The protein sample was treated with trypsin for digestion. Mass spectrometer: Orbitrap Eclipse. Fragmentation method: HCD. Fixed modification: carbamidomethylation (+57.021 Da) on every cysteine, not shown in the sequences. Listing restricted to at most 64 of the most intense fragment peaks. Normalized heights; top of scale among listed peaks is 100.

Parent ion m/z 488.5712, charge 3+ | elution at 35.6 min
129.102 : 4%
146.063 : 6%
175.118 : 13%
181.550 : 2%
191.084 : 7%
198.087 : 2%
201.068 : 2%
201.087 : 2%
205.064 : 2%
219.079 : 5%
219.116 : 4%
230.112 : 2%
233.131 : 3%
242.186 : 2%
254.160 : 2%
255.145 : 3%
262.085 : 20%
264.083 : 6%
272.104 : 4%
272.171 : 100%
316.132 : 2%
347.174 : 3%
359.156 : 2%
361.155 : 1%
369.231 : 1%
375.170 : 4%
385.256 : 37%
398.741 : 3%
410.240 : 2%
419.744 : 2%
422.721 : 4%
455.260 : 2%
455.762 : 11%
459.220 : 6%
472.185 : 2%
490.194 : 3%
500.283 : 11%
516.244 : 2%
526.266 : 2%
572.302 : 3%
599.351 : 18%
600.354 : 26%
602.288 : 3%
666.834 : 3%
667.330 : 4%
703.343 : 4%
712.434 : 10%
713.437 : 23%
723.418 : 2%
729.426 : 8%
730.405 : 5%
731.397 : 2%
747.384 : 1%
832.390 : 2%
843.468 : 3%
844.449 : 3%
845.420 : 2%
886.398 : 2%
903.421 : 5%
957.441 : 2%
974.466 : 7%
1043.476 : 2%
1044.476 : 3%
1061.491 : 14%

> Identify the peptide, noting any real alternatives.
{"MSAAEMLKNTDPR": "99%"}

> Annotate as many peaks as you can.
175.118 → y1
191.084 → a2
201.068 → b2-H2O
219.079 → b2
230.112 → internal SAA
254.160 → y2-H2O
255.145 → y2-NH3
272.104 → b3-H2O
272.171 → y2
359.156 → internal SAAE
361.155 → b4
459.220 → internal KNTD
472.185 → b5-H2O
490.194 → b5
602.288 → y5
666.834 → y12 2+
667.330 → y12 2+ 13C
843.468 → y7
Likely co-fragmented peptide: GGM(+15.99)IVDPLR, charge 2, m/z 487.26; its peaks: b3 262.085, b4 375.170, y3 385.256, y4 500.283, y5 599.351, y6 712.434